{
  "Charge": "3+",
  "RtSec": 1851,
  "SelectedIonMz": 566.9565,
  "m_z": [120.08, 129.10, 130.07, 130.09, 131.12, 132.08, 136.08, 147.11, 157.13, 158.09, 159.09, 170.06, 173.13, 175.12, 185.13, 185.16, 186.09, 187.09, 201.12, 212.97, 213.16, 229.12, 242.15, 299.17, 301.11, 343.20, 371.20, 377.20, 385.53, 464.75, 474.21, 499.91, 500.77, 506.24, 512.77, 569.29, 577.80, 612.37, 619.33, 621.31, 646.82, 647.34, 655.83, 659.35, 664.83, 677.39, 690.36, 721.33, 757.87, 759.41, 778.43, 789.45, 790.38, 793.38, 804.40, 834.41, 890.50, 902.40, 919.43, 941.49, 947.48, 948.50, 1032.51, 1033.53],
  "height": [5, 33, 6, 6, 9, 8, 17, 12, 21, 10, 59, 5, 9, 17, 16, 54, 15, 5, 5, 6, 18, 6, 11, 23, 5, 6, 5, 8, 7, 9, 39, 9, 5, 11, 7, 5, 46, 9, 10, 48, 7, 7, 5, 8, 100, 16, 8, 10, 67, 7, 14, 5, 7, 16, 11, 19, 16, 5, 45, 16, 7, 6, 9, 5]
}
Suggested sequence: LAWSSPEQPRPSTSR (0.99)
PTMs: none | Chemical formula: C73H115N23O24 | Precursor mass error: -0.5 ppm | Share of listed intensity explained: 42% | Backbone bonds with an ion: 7 of 14 | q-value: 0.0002 | Order not fixed by the main ion series: P6-E7, Q8-S14
Peaks accounted for: 157.13 [a(2)]; 158.09 [y(1)-NH3]; 159.09 [Imm-W]; 175.12 [y(1)]; 185.13 [b(2)]; 371.20 [b(3)]; 464.75 [y(8)(2+)]; 569.29 [y(10)-NH3(2+)]; 577.80 [y(10)(2+)]; 621.31 [y(11)(2+)]; 655.83 [y(12)-H2O(2+)]; 664.83 [y(12)(2+)]; 757.87 [y(13)(2+)]; 793.38 [y(14)(2+)]
Probable co-eluting peptide: VLDNAIETEK/2 at m/z 566.30, with 147.11 [y(1)]; 213.16 [b(2)]; 377.20 [y(3)]; 506.24 [y(4)]; 804.40 [y(7)]; 919.43 [y(8)]; 1032.51 [y(9)]

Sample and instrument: The sample comes from Bos taurus. Cleaved with trypsin. The instrument used was Q Exactive HF.